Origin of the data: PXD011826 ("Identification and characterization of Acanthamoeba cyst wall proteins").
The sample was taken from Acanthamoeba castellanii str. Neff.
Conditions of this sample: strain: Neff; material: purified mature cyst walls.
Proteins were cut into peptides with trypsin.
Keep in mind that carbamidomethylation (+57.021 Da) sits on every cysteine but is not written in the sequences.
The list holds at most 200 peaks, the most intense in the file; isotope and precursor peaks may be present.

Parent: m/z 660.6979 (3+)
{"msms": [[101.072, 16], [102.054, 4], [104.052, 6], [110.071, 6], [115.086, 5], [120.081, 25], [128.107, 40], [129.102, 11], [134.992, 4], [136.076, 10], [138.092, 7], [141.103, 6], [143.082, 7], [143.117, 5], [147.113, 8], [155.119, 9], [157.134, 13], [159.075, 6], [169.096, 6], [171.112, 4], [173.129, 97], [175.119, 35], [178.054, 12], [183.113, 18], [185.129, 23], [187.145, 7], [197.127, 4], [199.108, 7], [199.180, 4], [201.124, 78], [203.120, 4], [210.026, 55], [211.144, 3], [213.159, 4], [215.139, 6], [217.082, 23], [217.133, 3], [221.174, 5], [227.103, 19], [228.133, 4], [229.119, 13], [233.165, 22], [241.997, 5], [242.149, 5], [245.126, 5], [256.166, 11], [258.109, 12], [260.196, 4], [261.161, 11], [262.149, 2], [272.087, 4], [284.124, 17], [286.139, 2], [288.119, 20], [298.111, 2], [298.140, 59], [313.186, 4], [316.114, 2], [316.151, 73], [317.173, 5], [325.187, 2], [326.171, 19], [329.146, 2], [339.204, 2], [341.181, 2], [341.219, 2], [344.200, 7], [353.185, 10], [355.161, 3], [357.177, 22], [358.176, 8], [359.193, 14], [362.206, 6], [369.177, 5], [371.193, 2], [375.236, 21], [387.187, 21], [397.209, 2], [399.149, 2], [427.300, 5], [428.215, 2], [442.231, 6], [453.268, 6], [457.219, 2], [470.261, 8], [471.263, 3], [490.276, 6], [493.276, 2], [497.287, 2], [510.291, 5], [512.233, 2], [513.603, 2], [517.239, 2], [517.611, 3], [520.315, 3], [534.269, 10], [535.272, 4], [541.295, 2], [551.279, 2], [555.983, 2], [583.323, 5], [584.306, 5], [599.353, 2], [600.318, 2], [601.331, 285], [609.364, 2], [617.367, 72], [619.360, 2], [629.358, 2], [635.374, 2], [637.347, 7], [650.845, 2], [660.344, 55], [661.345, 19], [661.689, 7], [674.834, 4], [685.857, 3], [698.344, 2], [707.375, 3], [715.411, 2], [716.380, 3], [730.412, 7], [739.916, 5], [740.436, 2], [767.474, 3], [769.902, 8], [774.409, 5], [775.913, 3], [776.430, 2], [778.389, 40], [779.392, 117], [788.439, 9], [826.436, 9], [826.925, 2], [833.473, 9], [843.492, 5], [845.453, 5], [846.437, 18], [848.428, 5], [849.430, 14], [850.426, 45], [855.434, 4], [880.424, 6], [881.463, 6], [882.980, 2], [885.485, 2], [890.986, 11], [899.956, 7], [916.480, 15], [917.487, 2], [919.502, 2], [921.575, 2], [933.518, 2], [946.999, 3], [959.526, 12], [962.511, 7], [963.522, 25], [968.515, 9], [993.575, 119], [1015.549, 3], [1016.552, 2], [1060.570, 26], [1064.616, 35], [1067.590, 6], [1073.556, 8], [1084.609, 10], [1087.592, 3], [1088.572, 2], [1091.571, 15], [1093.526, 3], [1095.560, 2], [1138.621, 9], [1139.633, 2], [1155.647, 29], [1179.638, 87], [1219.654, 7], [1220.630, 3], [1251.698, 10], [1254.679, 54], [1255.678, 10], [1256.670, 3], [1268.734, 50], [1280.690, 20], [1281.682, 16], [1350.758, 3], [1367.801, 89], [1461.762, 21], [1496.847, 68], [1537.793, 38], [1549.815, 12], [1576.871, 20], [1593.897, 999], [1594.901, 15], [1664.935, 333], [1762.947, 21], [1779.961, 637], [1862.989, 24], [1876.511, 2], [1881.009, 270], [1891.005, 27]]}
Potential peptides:
1. VTDAPEVLAVIRDPELSR	99%
Mods: none; Calculated monoisotopic mass: 1979.0688 Da; Intensity explained: 68%; Backbone bonds with an ion: 14 of 17; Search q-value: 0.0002; From protein: Proteasome (Prosome, macropain) 26S subunit, nonATPase, 6, putative (ACA1_291480, L8HJG4); Location: 246-263; Organism: Acanthamoeba castellanii; Measured neutral mass: 1979.072 Da
Fragment matches:
imm. E	102.054
internal AP-CO	141.103
internal AV-CO	143.117
internal LA-CO	157.134
internal AP	169.096
internal AV	171.112
a2	173.129
y1	175.119
b2-H2O	183.113
internal LA	185.129
internal PE-CO	199.108
b2	201.124
internal VL	213.159
internal TD	217.082
internal PE	227.103
internal EV	229.119
y2-NH3	245.126
y2	262.149
internal DAP	284.124
internal TDA	288.119
b3-H2O	298.140
b3	316.151
internal PEV	326.171
a4	359.193
b4-H2O	369.177
y3	375.236
b4	387.187
internal APEV	397.209
y8++	493.276
internal PEVLA	510.291
y5-H2O	583.323
y5-NH3	584.306
y5	601.331
internal PEVLAV	609.364
y6-H2O	698.344
y13-H2O++	739.916
y7-NH3	855.434
y8-NH3	968.515
y9-NH3	1067.590
y9	1084.609
y10-NH3	1138.621
y10-NH3 13C	1139.633
y10	1155.647
y11-NH3	1251.698
y11	1268.734
y12	1367.801
y13	1496.847
y14-NH3	1576.871
y14	1593.897
y14 13C	1594.901
y15	1664.935
y16-NH3	1762.947
y16	1779.961
y17-H2O	1862.989
y17	1881.009